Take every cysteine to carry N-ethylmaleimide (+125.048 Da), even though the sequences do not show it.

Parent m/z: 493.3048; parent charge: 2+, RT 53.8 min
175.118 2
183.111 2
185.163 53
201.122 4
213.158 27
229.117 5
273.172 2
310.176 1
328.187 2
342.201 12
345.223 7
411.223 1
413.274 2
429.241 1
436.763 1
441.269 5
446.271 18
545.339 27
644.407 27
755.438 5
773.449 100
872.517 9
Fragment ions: y1 +R = 175.118, y3 +GL = 345.223, y4 +T = 446.271, y5 +V = 545.339, y5++ = 273.172, y6 +V = 644.407, y7 +E = 773.449, y8 +V = 872.517, y8++ = 436.763, b2 +LV = 213.158, b3 +E = 342.201, b4 +V = 441.269, y4-NH3 = 429.241, y7-H2O = 755.438, a2 = 185.163, a4 = 413.274, internal VT-H2O = 183.111, internal VT = 201.122, internal VE = 229.117, internal VEV-H2O = 310.176, internal VEV = 328.187
Likeliest peptide: LVEVVTGLR - 99%
Mods: none
Error: -1.8 ppm
Intensity explained: 100%
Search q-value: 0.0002

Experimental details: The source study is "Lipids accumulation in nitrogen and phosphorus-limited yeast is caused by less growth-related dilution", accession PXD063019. The study's record names Yarrowia lipolytica and Rhodotorula toruloides. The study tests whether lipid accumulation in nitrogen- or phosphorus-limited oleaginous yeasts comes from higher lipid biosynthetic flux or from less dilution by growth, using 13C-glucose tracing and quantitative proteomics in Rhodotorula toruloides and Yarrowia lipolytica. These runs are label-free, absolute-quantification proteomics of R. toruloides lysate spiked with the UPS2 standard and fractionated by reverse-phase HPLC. The sample: strain: IFO0880; material: cells; method: label-free data-dependent acquisition, Orbitrap Fusion Lumos. The proteins had been digested by trypsin. Note that fragmentation was by HCD.